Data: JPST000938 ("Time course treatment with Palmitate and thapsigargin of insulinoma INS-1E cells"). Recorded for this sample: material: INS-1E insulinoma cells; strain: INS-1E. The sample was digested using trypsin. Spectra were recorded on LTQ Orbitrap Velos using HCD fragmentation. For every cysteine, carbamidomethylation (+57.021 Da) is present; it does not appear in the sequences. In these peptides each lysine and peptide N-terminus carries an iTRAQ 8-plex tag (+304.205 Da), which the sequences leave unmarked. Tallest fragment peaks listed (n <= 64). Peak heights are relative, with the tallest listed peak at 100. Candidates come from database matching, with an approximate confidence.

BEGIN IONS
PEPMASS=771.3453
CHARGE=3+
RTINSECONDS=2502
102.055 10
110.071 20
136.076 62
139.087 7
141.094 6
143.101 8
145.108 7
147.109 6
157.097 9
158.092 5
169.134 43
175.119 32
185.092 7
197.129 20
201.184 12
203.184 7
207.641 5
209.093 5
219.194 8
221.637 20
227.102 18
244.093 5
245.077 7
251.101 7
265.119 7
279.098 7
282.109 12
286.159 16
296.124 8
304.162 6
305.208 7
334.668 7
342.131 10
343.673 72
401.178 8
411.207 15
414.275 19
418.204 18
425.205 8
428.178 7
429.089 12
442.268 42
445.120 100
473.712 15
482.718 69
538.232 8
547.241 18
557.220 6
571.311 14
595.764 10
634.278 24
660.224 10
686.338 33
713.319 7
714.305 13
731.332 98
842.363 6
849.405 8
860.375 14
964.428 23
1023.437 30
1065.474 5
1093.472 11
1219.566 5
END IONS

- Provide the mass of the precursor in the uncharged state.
  By the relation M = (m/z − 1.00728) × 3, M is 2311.014 Da.

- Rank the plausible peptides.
  HEDYDEPVYEPSENER (99%)

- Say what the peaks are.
  731.332: y6, 343.673: b3 2+, 482.718: b5 2+, 136.076: Imm-Y, 169.134: int(PV-CO), 442.268: b1, 686.338: b3, 175.119: y1, 1023.437: y8, 634.278: y5, 964.428: b5, 110.071: Imm-H, 197.129: int(PV), 221.637: b1 2+, 414.275: a1, 418.204: y3, 547.241: y4, 227.102: int(EP), 286.159: b2 2+, 473.712: b5-H2O 2+, 860.375: y7, 571.311: b2, 714.305: y6-NH3, 1093.472: b6, 595.764: b7 2+, 342.131: int(DEP), 102.055: Imm-E, 157.097: int(PS-CO), 849.405: b4, 425.205: b4 2+, 538.232: b6-H2O 2+, 401.178: y3-NH3, 428.178: int(PSEN), 245.077: int(ED), 265.119: y4-H2O 2+, 185.092: int(PS), 305.208: tag ion, 334.668: b3-H2O 2+, 279.098: int(DY), 713.319: y6-H2O, 251.101: int(DY-CO), 304.162: y2, 557.220: int(PSENE), 842.363: y7-H2O, 1219.566: y10, 209.093: int(EP-H2O), 244.093: int(EN), 1065.474: a6, 158.092: y1-NH3

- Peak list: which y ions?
  y1, y2, y3, y4, y5, y6, y7, y8 and y10.

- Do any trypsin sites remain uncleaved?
  None.

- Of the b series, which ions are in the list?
  b1, b2, b3, b4, b5, b6 and b7.